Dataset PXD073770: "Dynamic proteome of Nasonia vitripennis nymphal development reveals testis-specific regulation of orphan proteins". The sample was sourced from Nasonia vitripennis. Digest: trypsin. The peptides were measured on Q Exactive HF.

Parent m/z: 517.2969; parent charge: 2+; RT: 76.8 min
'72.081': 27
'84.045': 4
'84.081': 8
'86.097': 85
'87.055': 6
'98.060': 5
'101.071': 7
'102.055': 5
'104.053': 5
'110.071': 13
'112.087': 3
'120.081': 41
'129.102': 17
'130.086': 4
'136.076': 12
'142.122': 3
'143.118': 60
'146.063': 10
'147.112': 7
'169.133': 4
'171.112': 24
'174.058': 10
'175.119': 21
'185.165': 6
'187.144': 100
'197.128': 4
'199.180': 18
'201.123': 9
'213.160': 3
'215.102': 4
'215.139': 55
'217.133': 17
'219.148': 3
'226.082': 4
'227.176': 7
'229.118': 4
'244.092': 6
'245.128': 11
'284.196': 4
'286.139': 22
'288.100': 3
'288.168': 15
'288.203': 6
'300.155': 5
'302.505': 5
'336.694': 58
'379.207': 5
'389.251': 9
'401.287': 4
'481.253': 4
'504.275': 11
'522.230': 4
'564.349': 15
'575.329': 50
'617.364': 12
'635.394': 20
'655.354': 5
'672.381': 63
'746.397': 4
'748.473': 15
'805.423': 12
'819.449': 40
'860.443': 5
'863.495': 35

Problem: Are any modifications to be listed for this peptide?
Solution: No.

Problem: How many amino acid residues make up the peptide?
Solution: 9 amino acid residues.

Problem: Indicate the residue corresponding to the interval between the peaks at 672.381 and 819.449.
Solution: For a gap of 147.068, the match is phenylalanine (F), with residue mass 147.068.

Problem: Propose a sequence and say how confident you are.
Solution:
1. TIFPPVFGR	99%

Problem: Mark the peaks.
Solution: 72.081 (V immonium), 86.097 (L/I immonium), 112.087 (R-NH3 immonium), 120.081 (F immonium), 175.119 (y1), 187.144 (a2), 197.128 (b2-H2O), 215.139 (b2), 217.133 (internal FP-CO), 245.128 (internal FP), 288.168 (y5++), 336.694 (y6++), 379.207 (y3), 575.329 (y5), 655.354 (y6-NH3), 672.381 (y6), 819.449 (y7)

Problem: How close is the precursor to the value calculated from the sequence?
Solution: The calculated value is m/z 517.2951, and the resulting error is +3.5 ppm.